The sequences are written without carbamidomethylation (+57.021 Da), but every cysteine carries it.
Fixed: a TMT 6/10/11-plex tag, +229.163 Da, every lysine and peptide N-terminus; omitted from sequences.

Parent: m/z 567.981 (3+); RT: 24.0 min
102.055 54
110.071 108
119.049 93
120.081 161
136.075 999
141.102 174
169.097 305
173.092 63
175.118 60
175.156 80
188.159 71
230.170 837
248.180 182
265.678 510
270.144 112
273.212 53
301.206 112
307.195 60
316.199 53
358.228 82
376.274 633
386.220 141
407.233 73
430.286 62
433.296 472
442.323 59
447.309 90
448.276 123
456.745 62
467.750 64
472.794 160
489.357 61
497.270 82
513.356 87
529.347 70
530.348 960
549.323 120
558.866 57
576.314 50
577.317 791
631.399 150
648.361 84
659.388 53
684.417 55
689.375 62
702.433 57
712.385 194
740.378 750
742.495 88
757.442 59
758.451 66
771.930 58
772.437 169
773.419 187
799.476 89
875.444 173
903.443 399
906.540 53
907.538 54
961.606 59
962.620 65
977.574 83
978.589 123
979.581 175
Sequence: AFEYYPATPGK
How sure: firm
Alternative assignments: nothing close
Chemical formula: C76[13C]8H122N14[15N]2O21
Bond coverage: 10 of 10
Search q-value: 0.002
Observed mass: 1700.921 Da
Termini: one end was not made by the enzyme
Peak assignments: y1 +K at 376.274, y2 +G at 433.296, y3 +P at 530.348, y3++ at 265.678, y4 +T at 631.399, y4++ at 316.199, y5 +A at 702.433, b1 +A at 301.206, b2 +F at 448.276, b3 +E at 577.317, b4 +Y at 740.378, b5 +Y at 903.443, y4-H2O++ at 307.195, y5-H2O at 684.417, a1 at 273.212, a3 at 549.323, a4 at 712.385, a5 at 875.444, int(PA-CO) at 141.102, int(PA) at 169.097, int(AT) at 173.092, int(PAT) at 270.144, E immonium at 102.055, F immonium at 120.081, Y immonium at 136.075, tag ion at 230.170

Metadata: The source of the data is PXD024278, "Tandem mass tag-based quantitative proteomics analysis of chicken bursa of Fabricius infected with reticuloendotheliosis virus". Species: Gallus gallus. Sample details: strain: specific-pathogen-free chicken; material: bursa of Fabricius; fraction: 5. Protein cleavage by trypsin. The spectra come from Q Exactive Plus, and fragmentation was by HCD.